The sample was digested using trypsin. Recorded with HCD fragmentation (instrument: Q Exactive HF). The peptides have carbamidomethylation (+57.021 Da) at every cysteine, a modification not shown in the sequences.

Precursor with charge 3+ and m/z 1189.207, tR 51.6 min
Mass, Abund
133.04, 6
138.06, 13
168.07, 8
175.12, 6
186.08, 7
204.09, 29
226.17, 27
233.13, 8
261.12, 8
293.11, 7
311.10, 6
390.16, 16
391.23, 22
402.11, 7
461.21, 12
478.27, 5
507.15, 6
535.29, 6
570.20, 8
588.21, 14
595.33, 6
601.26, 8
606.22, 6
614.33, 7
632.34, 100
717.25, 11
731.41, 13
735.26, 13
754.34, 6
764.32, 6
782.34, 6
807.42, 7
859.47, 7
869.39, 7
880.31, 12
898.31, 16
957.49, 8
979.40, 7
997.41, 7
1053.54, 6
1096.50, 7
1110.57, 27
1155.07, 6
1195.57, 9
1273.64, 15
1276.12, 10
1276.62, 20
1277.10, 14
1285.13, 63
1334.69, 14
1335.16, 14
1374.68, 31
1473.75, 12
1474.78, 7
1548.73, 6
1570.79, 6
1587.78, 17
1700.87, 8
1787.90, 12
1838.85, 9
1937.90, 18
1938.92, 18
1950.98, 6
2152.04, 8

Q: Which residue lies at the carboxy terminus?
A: K = lysine.

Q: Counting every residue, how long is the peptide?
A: A total of 33 residues.

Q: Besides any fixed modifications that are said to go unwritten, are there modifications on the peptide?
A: No reportable modification.

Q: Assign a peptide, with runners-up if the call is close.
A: {"DGSCSVEYVPYEAGTYSLNVTYGGHQVPGSPFK": "99%"}

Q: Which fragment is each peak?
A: 391.23: y3+, 478.27: y4+, 535.29: y5+, 632.34: y6+, 731.41: y7+, 859.47: y8+, 1053.54: y10+, 1110.57: y11+, 1273.64: y12+, 1374.68: y13+, 1473.75: y14+, 1587.78: y15+, 1700.87: y16+, 1787.90: y17+, 1950.98: y18+, 1155.07: y22++, 1285.13: y24++, 507.15: b5+, 606.22: b6+, 735.26: b7+, 898.31: b8+, 997.41: b9+, 614.33: y6-H2O+, 1570.79: y15-NH3+, 1276.12: y24-H2O++, 1276.62: y24-NH3++, 402.11: b4-H2O+, 588.21: b6-H2O+, 717.25: b7-H2O+, 880.31: b8-H2O+, 979.40: b9-H2O+, 233.13: internal PY-CO, 261.12: internal PY, 293.11: internal EY, 390.16: internal PYE, 133.04: Imm-C(cam)

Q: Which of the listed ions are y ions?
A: y3, y4, y5, y6, y7, y8, y10, y11, y12, y13, y14, y15, y16, y17, y18, y22 and y24.

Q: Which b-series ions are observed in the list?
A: b5, b6, b7, b8 and b9.

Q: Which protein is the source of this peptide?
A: Filamin A (FLNA, F1N169), residues 1407 to 1439 (not unique: other genes encoding it, 1).

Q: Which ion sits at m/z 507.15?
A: The identity of the m/z 507.15 peak is b5+: the first 5 residues (DGSCS), charge 1+.